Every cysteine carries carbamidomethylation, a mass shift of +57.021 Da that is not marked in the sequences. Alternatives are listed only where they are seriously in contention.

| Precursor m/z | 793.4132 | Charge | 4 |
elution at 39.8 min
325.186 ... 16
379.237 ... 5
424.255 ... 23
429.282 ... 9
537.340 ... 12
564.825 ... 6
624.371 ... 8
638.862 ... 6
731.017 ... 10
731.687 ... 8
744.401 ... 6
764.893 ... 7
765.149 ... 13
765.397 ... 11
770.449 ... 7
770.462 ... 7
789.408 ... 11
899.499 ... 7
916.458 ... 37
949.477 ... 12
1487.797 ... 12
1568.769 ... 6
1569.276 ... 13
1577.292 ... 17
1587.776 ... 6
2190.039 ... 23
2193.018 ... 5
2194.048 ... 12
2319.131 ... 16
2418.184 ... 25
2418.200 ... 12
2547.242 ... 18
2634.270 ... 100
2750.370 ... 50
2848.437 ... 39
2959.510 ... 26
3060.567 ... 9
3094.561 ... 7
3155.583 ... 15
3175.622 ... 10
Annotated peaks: 325.19 (b3), 424.26 (b4), 429.28 (y4), 537.34 (b5), 564.83 (y10²⁺), 624.37 (b6), 731.02 (y20³⁺), 744.40 (y13²⁺), 764.89 (y28⁴⁺), 765.15 (y28⁴⁺ isotope), 765.40 (y28⁴⁺ 2nd isotope), 770.46 (y7), 899.50 (y8), 916.46 (y25³⁺), 949.48 (y26³⁺), 1487.80 (y13), 2319.13 (y21), 2418.20 (y22), 2547.24 (y23), 2634.27 (y24), 2959.51 (y27)
Leading candidate: NPLVISEVKPGCGCTAPDFTKEPIMPGKK (fairly high, 90%)
Monoisotopic mass: 3169.5974 Da | Share of listed intensity explained: 57% | Cleavages seen: 14 of 28 | Order not shown by the fragments: P10-A16, P17-F19, T20-K21, P23-M25, P26-K29

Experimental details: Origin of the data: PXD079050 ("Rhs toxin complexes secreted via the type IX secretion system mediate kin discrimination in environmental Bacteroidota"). Source species: Chryseobacterium nematophagum. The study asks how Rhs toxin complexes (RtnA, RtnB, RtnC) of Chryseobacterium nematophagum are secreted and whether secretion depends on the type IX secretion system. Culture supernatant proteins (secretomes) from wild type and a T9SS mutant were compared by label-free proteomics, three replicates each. Recorded for this sample: material: culture supernatant (secreted proteins); genotype: wild type; time: overnight culture; extract: TCA precipitation. Protein digestion was performed with trypsin. Instrument = timsTOF HT.